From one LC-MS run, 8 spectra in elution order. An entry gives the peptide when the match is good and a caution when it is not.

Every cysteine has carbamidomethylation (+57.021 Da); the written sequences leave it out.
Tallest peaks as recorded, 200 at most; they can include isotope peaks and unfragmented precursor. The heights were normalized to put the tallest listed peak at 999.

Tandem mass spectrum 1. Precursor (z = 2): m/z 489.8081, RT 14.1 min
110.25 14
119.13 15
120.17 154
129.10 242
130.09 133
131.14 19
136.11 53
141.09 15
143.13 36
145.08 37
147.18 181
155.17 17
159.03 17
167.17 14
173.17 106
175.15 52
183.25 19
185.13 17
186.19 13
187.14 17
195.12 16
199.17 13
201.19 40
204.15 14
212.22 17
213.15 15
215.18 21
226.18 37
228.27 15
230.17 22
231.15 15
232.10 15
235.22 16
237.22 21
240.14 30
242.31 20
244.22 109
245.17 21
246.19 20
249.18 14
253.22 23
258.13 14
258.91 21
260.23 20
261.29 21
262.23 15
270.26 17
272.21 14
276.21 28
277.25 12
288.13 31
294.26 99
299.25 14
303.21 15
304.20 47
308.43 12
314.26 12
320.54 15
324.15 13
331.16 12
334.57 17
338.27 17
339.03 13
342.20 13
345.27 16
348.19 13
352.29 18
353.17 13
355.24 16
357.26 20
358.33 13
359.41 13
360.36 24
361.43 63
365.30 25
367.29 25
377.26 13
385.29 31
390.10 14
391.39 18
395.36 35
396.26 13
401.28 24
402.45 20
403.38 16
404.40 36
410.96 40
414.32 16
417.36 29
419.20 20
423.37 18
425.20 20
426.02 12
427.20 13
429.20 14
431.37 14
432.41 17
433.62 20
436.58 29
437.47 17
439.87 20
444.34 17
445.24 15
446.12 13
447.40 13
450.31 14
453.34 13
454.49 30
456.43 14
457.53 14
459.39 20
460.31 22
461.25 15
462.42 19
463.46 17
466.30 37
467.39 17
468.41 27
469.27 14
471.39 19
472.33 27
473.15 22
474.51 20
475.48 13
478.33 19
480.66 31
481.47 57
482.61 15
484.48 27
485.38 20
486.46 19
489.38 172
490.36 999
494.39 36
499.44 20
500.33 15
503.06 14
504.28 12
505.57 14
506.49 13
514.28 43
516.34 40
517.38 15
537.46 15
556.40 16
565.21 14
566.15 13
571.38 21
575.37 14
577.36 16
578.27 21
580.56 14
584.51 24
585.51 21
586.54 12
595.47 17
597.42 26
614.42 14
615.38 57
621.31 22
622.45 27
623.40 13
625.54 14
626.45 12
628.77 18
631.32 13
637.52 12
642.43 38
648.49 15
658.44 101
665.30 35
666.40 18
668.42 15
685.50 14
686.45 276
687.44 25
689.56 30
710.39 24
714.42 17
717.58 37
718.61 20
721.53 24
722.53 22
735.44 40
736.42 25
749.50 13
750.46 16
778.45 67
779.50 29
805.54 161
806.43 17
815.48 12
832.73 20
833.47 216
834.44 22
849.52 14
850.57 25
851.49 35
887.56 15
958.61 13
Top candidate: ASVHVKIPK
Chance of being right: 95%
Alternative assignments: n/a
PTMs: none
Elemental formula: C45H79N13O11
Mass error: -0.6 ppm
Share of listed intensity explained: 16%
Cleavages seen: 8 of 8
Order not fixed by the main ion series: none
Ion assignments: 147.18 = y1, 244.22 = y2, 357.26 = y3, 584.51 = y5, 721.53 = y6, 361.43 = y6^2, 410.96 = y7^2, 454.49 = y8^2, 159.03 = b2, 258.13 = b3, 395.36 = b4, 494.39 = b5, 622.45 = b6, 735.44 = b7, 129.10 = y1-18, 226.18 = y2-18, 141.09 = b2-18, 240.14 = b3-18, 717.58 = b7-18, 230.17 = a3, 396.26 = b4 13C, 623.40 = b6 13C, 736.42 = b7 13C

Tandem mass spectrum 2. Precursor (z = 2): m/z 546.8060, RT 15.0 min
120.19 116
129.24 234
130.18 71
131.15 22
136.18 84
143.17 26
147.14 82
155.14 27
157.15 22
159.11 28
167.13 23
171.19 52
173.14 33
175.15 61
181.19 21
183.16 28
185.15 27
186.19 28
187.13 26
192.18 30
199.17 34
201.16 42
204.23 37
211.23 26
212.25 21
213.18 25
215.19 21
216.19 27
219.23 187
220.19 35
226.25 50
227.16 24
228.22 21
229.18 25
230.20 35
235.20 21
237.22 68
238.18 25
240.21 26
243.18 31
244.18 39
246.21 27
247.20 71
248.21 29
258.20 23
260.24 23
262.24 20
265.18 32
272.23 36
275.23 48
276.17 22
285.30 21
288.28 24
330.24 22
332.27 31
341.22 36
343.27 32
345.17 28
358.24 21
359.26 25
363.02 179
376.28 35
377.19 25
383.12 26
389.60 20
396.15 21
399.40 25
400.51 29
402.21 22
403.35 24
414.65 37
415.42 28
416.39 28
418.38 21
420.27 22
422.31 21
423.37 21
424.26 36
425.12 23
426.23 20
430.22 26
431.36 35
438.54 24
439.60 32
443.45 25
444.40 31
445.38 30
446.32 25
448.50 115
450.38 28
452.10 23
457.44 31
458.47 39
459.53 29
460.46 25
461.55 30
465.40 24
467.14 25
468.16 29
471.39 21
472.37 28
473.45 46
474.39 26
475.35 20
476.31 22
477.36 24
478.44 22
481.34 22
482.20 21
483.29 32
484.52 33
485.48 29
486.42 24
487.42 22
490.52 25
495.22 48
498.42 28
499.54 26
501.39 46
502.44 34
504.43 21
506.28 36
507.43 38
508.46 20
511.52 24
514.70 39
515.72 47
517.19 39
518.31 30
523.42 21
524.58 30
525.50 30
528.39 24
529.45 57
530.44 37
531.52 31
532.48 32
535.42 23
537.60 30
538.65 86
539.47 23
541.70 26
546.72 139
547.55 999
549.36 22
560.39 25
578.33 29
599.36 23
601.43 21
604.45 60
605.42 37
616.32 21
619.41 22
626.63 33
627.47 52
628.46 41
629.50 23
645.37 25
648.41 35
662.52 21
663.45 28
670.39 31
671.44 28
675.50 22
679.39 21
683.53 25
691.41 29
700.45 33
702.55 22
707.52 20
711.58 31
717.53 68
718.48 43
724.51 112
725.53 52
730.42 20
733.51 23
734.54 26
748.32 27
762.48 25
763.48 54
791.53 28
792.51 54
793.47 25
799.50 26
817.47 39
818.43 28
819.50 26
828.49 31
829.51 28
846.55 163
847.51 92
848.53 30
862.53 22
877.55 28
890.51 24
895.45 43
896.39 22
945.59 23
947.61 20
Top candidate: FVELSNKGAK
Chance of being right: 65%
Alternative assignments: n/a
Ion assignments: 147.14 = y1, 275.23 = y3, 403.35 = y4, 604.45 = y6, 717.53 = y7, 846.55 = y8, 945.59 = y9, 247.20 = b2, 376.28 = b3, 129.24 = y1-18, 229.18 = b2-18, 358.24 = b3-18, 219.23 = a2, 847.51 = y8 13C

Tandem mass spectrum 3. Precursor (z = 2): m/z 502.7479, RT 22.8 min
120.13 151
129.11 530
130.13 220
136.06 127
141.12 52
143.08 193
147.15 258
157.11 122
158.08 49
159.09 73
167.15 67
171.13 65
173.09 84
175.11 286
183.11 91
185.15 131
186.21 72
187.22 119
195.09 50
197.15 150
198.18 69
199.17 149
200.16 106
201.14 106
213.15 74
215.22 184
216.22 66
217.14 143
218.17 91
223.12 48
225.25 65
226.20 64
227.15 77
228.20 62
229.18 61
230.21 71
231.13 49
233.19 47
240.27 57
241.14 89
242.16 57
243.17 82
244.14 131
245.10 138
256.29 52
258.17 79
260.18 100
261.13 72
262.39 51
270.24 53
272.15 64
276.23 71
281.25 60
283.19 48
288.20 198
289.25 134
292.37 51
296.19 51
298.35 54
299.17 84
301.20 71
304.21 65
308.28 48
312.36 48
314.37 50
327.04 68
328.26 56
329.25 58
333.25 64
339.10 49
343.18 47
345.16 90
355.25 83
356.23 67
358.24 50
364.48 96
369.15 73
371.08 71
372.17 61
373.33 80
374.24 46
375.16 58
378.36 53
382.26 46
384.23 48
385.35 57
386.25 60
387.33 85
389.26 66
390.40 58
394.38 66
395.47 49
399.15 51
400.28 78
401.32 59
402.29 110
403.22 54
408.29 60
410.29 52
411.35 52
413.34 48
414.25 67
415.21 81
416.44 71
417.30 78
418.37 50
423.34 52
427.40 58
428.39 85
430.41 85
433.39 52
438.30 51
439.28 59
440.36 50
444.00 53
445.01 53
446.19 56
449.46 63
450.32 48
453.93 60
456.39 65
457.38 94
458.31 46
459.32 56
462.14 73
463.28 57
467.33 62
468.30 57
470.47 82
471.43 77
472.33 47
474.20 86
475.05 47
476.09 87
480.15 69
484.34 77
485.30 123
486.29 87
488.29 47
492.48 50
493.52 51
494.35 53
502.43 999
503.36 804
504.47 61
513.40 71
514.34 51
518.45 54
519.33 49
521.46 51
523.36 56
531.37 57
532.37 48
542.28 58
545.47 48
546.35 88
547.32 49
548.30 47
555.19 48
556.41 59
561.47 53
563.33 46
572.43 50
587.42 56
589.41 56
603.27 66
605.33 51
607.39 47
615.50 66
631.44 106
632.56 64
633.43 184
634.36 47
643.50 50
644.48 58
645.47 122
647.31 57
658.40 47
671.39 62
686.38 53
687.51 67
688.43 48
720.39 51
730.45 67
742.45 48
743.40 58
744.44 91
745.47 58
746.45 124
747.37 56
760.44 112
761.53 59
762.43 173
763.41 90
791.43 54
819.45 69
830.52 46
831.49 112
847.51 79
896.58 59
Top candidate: (ac)-SETNELAAK
Chance of being right: 90%
Alternative assignments: ELESEIER (5%)
Another sequence also explains some of the peaks.
PTMs: acetylation on the N-terminus
Elemental formula: C41H69N11O18
Mass error: -1.0 ppm
Share of listed intensity explained: 10%
Cleavages seen: 7 of 8
Order not fixed by the main ion series: S1-E2
Ion assignments (top candidate): 147.15 = y1, 218.17 = y2, 289.25 = y3, 402.29 = y4, 531.37 = y5, 645.47 = y6, 746.45 = y7, 474.20 = b4, 603.27 = b5, 129.11 = y1-18, 241.14 = b2-18, 747.37 = y7 13C

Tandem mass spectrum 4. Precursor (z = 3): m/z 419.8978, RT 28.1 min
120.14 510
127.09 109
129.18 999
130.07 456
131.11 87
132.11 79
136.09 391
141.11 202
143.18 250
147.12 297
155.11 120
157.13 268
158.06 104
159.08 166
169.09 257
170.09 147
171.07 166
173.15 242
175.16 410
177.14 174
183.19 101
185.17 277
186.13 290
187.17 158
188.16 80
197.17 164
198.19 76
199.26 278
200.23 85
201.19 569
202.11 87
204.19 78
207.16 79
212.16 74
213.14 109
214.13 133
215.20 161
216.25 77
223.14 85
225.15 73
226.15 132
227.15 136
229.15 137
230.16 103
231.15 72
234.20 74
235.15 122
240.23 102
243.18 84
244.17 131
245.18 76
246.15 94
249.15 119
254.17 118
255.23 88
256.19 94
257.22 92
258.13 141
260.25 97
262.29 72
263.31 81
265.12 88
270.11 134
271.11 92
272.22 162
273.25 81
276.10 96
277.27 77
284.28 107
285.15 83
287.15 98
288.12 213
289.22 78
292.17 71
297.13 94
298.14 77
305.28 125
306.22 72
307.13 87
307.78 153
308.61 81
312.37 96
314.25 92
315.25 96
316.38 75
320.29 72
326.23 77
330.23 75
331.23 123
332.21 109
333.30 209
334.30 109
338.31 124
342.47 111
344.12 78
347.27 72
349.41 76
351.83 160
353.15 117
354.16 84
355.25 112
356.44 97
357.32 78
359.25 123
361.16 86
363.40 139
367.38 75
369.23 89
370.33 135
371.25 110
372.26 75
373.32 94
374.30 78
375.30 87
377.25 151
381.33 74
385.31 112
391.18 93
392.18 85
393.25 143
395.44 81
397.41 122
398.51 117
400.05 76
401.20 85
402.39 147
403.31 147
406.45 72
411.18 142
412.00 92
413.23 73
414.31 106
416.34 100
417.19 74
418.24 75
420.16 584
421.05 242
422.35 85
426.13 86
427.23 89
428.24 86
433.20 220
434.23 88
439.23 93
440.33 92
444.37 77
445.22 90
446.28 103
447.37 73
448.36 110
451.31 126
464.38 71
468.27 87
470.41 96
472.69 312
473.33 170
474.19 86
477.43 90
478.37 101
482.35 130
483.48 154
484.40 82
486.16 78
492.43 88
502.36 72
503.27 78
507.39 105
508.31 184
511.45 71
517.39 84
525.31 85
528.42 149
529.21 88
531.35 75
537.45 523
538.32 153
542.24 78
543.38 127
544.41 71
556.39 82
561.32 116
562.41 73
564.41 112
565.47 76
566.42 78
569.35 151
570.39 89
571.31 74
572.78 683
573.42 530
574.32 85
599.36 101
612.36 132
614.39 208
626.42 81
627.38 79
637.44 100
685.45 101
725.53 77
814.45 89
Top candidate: IAELEEEIRR
Chance of being right: 95%
Alternative assignments: n/a
PTMs: none
Elemental formula: C53H92N16O19
Mass error: -0.7 ppm
Share of listed intensity explained: 12%
Cleavages seen: 7 of 9
Order not fixed by the main ion series: L4-E6
Ion assignments: 175.16 = y1, 331.23 = y2, 444.37 = y3, 573.42 = y4, 472.69 = y7^2, 537.45 = y8^2, 572.78 = y9^2, 185.17 = b2, 814.45 = b7, 556.39 = b5 or y4-17, 574.32 = y4 13C

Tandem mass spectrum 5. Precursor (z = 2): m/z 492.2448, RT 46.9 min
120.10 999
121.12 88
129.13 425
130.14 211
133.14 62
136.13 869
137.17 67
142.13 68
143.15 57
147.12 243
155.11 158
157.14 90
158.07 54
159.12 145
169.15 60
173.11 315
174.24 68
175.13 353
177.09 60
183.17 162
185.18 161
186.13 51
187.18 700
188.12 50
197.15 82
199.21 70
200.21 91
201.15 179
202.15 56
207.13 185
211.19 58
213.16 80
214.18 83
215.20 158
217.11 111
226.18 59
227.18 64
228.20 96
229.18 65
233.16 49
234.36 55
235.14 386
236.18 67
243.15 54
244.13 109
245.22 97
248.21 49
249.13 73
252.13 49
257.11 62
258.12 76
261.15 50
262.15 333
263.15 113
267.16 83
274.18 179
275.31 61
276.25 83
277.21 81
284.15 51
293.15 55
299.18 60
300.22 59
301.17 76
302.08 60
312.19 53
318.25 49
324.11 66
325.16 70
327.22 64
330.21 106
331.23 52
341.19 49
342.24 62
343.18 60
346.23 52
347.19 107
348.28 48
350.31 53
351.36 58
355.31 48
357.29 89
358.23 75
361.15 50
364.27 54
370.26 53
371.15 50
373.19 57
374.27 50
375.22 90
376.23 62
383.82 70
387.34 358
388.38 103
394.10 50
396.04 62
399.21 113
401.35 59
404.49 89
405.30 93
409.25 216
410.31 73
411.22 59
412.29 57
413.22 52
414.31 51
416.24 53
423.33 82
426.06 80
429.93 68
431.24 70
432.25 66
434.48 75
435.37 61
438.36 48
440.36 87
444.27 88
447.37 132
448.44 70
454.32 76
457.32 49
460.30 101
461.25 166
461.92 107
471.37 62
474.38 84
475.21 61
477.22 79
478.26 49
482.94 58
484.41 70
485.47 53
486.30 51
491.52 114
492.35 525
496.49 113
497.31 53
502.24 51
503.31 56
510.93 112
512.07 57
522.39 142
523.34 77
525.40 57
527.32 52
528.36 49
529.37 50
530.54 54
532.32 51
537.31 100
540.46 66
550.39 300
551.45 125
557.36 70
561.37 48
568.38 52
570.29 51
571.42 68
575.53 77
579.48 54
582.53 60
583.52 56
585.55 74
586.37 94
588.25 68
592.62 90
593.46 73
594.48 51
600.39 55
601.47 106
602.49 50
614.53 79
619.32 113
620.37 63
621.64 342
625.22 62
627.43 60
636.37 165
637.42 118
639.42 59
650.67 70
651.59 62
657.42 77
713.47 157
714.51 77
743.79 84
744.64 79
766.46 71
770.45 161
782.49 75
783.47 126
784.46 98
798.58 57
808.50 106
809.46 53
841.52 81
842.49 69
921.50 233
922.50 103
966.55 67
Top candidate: EAFNLFDK
Chance of being right: 95%
Alternative assignments: n/a
PTMs: none
Elemental formula: C46H66N10O14
Mass error: -1.0 ppm
Share of listed intensity explained: 18%
Cleavages seen: 6 of 7
Order not fixed by the main ion series: E1-A2
Ion assignments: 147.12 = y1, 262.15 = y2, 409.25 = y3, 522.39 = y4, 636.37 = y5, 783.47 = y6, 201.15 = b2, 129.13 = y1-18, 244.13 = y2-18, 619.32 = y5-17, 183.17 = b2-18, 330.21 = b3-18, 444.27 = b4-18, 173.11 = a2, 120.10 = F immonium, 410.31 = y3 13C

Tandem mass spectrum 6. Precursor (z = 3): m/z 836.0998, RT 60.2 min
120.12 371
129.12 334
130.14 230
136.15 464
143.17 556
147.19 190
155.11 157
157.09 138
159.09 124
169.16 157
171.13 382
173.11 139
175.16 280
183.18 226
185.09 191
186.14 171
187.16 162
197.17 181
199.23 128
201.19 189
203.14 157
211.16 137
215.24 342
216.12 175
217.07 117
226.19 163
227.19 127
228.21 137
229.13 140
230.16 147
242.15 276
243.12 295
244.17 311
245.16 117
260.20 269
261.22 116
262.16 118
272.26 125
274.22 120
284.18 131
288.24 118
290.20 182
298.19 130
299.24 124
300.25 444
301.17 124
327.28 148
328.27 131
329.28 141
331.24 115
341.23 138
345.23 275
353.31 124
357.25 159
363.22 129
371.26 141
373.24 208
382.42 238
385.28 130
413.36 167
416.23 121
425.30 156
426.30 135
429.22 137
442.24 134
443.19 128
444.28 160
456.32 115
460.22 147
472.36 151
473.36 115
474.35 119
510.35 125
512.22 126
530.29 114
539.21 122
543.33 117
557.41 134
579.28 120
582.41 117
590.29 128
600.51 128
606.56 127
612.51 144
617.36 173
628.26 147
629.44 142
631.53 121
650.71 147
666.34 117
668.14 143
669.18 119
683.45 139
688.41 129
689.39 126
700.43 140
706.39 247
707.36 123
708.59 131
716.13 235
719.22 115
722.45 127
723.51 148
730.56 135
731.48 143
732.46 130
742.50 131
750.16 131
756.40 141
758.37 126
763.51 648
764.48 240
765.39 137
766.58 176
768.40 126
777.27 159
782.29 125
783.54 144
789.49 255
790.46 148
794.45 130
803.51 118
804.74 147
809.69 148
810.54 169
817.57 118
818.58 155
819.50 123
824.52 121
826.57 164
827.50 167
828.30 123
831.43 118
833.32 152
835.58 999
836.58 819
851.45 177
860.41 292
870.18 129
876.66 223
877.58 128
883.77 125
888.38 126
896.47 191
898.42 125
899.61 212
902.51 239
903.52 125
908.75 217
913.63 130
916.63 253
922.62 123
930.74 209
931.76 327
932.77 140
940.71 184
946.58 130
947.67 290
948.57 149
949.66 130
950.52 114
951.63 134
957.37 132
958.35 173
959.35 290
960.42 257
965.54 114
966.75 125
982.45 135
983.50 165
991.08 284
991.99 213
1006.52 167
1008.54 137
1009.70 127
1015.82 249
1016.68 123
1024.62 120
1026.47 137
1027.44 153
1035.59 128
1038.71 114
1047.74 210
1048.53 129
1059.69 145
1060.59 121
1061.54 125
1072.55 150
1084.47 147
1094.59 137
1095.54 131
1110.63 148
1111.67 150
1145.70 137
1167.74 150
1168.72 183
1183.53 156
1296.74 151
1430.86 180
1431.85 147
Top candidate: AVEILTNM(ox)STPLCLTDRDSLLK
Chance of being right: 99%
Alternative assignments: n/a
PTMs: oxidation on M8
Elemental formula: C106H184N28O37S2
Mass error: -1.7 ppm
Share of listed intensity explained: 16%
Cleavages seen: 15 of 21
Order not fixed by the main ion series: A1-V2, M8-S9, P11-L14, T15-D16
Ion assignments: 147.19 = y1, 260.20 = y2, 373.24 = y3, 460.22 = y4, 731.48 = y6, 947.67 = y8, 1430.86 = y12, 716.13 = y12^2, 766.58 = y13^2, 883.77 = y15^2, 940.71 = y16^2, 991.08 = y17^2, 1047.74 = y18^2, 1168.72 = y20^2, 171.13 = b2, 300.25 = b3, 413.36 = b4, 966.75 = b17^2, 129.12 = y1-18, 242.15 = y2-18, 143.17 = a2, 888.38 = b8 or b16^2, 948.57 = y8 13C, 1431.85 = y12 13C

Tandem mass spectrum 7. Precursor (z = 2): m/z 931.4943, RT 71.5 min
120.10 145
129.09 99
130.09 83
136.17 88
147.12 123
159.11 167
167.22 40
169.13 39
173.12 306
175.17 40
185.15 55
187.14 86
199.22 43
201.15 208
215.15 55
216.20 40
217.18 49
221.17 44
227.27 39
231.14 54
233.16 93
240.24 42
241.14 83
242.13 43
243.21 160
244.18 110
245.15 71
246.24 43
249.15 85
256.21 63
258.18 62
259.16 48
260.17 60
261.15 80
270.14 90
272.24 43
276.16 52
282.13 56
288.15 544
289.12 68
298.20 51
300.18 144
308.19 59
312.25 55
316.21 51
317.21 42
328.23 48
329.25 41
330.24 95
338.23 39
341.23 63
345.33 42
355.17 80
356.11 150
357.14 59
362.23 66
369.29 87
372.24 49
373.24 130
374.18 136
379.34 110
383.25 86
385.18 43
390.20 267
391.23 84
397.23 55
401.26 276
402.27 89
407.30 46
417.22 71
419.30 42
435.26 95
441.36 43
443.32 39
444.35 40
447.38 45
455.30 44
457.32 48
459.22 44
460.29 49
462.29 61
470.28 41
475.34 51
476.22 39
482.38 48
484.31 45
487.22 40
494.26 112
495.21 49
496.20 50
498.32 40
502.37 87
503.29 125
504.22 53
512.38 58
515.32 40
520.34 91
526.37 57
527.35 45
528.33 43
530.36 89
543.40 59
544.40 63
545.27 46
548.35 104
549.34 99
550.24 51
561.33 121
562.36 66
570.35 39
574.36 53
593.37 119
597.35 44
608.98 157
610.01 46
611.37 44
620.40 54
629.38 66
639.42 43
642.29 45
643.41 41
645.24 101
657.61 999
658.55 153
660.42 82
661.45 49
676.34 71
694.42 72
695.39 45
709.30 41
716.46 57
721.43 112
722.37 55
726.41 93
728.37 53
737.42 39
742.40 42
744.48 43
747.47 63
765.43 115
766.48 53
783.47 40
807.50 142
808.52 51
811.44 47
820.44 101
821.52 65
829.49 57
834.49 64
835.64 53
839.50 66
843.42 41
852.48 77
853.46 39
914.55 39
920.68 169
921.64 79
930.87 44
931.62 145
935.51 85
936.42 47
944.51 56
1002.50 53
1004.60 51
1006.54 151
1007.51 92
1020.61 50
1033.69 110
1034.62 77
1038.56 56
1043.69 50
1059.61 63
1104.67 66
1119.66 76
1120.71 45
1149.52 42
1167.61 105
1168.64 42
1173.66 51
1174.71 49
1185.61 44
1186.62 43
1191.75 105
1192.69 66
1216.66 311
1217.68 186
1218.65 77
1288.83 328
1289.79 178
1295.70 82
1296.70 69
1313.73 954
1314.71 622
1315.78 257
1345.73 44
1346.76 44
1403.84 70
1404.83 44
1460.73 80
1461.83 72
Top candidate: SIEEDPSAILFVTDVVK
Chance of being right: 90%
Alternative assignments: n/a
PTMs: none
Elemental formula: C84H136N18O29
Mass error: +1.1 ppm
Share of listed intensity explained: 17%
Cleavages seen: 14 of 16
Order not fixed by the main ion series: S1-I2
Ion assignments: 147.12 = y1, 345.33 = y3, 460.29 = y4, 561.33 = y5, 660.42 = y6, 807.50 = y7, 920.68 = y8, 1033.69 = y9, 1104.67 = y10, 1191.75 = y11, 1288.83 = y12, 645.24 = y12^2, 1403.84 = y13, 201.15 = b2, 330.24 = b3, 459.22 = b4, 574.36 = b5, 829.49 = b8, 129.09 = y1-18, 312.25 = b3-18, 811.44 = b8-18, 173.12 = a2, 120.10 = F immonium, 808.52 = y7 13C, 921.64 = y8 13C, 1034.62 = y9 13C, 1192.69 = y11 13C, 1289.79 = y12 13C, 1404.83 = y13 13C

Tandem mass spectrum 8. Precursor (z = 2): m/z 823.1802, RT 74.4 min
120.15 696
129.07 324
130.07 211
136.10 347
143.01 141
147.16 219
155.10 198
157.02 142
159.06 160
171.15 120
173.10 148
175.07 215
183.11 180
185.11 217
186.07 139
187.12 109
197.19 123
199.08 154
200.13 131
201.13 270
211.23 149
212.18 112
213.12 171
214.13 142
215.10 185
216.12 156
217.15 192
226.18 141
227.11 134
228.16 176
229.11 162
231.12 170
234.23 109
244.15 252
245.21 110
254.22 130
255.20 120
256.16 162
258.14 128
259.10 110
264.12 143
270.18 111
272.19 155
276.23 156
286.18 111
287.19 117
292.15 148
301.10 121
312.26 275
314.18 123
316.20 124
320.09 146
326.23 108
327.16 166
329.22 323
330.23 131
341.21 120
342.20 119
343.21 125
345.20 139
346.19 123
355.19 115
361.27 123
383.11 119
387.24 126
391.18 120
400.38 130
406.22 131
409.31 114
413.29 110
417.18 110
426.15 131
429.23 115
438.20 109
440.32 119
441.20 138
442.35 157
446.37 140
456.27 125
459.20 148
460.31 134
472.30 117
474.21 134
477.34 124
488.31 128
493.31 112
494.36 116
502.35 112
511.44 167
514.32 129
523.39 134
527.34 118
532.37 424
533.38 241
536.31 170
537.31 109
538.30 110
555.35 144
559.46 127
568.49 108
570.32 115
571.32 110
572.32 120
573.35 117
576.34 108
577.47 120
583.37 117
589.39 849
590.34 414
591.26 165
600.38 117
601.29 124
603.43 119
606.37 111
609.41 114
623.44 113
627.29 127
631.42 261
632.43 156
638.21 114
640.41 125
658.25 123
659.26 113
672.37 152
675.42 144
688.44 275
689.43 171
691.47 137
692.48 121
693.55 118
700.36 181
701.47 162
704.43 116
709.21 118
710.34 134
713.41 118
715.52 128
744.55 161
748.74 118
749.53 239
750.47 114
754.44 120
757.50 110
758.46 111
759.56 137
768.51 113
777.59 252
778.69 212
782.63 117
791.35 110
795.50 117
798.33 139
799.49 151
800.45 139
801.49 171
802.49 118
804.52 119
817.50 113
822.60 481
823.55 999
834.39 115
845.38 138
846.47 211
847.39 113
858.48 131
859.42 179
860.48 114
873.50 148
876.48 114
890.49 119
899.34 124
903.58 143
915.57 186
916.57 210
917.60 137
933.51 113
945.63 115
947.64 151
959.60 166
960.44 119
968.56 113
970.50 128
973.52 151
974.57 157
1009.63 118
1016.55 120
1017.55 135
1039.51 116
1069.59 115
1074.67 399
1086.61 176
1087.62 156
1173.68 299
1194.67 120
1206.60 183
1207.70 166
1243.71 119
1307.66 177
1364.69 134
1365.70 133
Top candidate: unidentified

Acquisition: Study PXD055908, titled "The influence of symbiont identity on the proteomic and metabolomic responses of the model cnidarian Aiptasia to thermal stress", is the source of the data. This one is from Exaiptasia diaphana. Recorded for this sample: material: host tissue fraction (symbionts removed). Protease used: trypsin. The mass spectrometer used was Orbitrap Fusion Lumos, with HCD as the fragmentation method. Expect fragment mass errors of up to 0.5 m/z.